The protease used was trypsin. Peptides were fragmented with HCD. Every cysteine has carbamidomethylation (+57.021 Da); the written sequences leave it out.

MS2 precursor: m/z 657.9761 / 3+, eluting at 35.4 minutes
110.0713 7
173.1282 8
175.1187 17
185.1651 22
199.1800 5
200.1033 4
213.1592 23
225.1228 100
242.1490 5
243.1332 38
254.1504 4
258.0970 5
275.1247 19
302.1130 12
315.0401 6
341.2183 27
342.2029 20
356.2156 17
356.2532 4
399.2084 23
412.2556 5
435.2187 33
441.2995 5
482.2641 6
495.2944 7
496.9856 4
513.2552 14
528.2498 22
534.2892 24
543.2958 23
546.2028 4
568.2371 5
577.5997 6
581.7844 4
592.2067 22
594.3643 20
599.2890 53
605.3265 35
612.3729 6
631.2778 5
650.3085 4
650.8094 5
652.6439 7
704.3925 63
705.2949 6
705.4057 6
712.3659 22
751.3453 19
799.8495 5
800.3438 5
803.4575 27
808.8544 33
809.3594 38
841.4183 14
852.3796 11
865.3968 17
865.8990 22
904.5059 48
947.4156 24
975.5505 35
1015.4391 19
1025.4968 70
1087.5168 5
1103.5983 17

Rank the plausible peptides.
(+42.01)-SLLDSDHHPSEIAESHR
Match probability: 0.99
Also possible: none found

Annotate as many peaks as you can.
110.0713 imm. H, 175.1187 y(1)+, 225.1228 b(2)-H2O+, 243.1332 b(2)+, 275.1247 internal HH, 342.2029 internal LLD, 356.2156 b(3)+, 399.2084 y(3)+, 513.2552 y(9)++, 528.2498 y(4)+, 581.7844 y(10)++, 599.2890 y(5)+, 650.3085 y(11)++, 650.8094 y(11)++ 13C, 712.3659 y(6)+, 751.3453 y(13)++, 799.8495 y(14)-H2O++, 800.3438 y(14)-NH3++, 808.8544 y(14)++, 809.3594 y(14)++ 13C, 841.4183 y(7)+, 865.3968 y(15)++, 865.8990 y(15)++ 13C, 947.4156 b(8)+, 1025.4968 y(9)+

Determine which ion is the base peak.
The peak at m/z 225.1228 belongs to b(2)-H2O+, i.e. the first 2 residues (SL), charge 1+ after loss of water.